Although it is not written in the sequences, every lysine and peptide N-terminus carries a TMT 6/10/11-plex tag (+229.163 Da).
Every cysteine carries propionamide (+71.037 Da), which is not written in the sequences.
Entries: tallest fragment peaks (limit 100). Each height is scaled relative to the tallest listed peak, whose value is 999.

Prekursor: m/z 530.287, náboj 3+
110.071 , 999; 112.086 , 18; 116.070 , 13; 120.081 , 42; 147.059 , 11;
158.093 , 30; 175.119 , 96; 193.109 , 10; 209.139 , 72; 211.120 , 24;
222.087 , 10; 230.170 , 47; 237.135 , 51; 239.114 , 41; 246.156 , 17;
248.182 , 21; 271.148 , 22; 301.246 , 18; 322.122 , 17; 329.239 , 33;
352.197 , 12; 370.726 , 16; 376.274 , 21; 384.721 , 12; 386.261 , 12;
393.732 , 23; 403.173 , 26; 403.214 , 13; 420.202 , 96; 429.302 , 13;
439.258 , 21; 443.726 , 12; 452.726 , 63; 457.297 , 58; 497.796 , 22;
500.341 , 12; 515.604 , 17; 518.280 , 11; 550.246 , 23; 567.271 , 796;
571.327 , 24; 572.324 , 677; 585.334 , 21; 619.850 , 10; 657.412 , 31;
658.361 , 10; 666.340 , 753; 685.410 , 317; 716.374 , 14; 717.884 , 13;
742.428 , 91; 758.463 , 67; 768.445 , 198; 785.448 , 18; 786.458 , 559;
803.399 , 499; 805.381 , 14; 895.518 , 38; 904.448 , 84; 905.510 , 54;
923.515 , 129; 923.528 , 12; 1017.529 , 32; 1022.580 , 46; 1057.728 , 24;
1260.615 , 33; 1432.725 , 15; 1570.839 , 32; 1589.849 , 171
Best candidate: VGADLTHVFCAR, probability 0.99
Modified residues: only the fixed ones; Intensity explained: 90%; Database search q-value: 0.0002; Neutral mass: 1587.839 Da
Peaks accounted for: 110.071 immonium H | 112.086 immonium R-NH3 | 120.081 immonium F | 158.093 y(1)-NH3 | 175.119 y(1) | 209.139 int HV-CO | 211.120 int TH-CO | 230.170 tag ion | 237.135 int HV | 239.114 int TH | 246.156 y(2) | 301.246 a(1) | 322.122 int FC | 329.239 b(1) | 352.197 int LTH | 386.261 b(2) | 403.173 y(3)-NH3 | 420.202 y(3) | 429.302 a(3) | 443.726 y(7)-H2O++ | 452.726 y(7)++ | 457.297 b(3) | 550.246 y(4)-NH3 | 567.271 y(4) | 572.324 b(4) | 585.334 b(9)++ | 657.412 a(5) | 666.340 y(5) | 685.410 b(5) | 758.463 a(6) | 768.445 b(6)-H2O | 786.458 b(6) | 803.399 y(6) | 895.518 a(7) | 904.448 y(7) | 905.510 b(7)-H2O | 923.515 b(7) | 1017.529 y(8) | 1022.580 b(8) | 1260.615 y(11)

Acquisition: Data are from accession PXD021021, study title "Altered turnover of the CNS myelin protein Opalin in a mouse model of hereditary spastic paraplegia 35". Taxonomy: Mus musculus. The sample: material: brain myelin; mixed conditions: wild type and FA2H knockout at 6, 13 and 17 months. Digest: trypsin. Data acquired on LTQ Orbitrap Velos. The software merged each recognised isotope cluster into one peak at charge 1.